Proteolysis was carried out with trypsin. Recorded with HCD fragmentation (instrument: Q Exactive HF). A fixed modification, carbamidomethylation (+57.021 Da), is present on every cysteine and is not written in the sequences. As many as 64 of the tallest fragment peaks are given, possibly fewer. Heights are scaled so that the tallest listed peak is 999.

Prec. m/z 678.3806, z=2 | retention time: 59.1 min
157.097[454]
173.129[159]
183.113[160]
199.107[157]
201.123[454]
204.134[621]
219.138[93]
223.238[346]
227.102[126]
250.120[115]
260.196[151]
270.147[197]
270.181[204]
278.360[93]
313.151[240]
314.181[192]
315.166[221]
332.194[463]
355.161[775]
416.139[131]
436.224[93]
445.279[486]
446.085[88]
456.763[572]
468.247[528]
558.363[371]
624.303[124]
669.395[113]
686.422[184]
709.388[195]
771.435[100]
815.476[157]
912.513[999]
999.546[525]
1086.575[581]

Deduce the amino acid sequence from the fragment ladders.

The precursor is at m/z 678.3806, its charge is 2+, and its neutral mass is 1354.747 Da.

y series, C-terminal residue first, counted from water plus a proton (19.018):
y2 204.134: +185.116 = a gap consistent with G + K
y3 332.194: +128.060 = Q
y4 445.279: +113.085 = L/I
y5 558.363: +113.084 = L/I
y6 686.422: +128.059 = Q
y7 815.476: +129.054 = E
y8 912.513: +97.037 = P
y9 999.546: +87.033 = S
y10 1086.575: +87.029 = S
The whole peptide (MH+) lies 269.18 above the last y ion, matching a gap consistent with L/I + R

The b ions, taken from the N-terminus, build up from a proton (1.007):
b? 157.097: +156.090 = a gap consistent with R, or G + V
b? 270.181: +113.084 = L/I

What the steps support is [156.090]LSSPEQLLQ[185.116]; they leave the rest open. Read L as L or I.

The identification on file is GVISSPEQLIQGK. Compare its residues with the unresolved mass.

156.090 Da is GV, whose residues add up to 156.090.
185.116 Da is GK, whose residues add up to 185.116.
The peptide's calculated mass is 1354.746 Da.

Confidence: 0.99
Interpreted peaks: y2 = 204.134, y3 = 332.194, y4 = 445.279, y5 = 558.363, y6 = 686.422, y7 = 815.476, y8 = 912.513, y8^2 = 456.763, y9 = 999.546, y10 = 1086.575, b2 = 157.097, b3 = 270.181, y3-H2O = 314.181, y3-NH3 = 315.166, y6-NH3 = 669.395, int. IS-CO = 173.129, int. IS-H2O = 183.113, int. PE-CO = 199.107, int. IS = 201.123, int. PE = 227.102, int. PEQ = 355.161, int. PEQL = 468.247, int. PEQLIQ = 709.388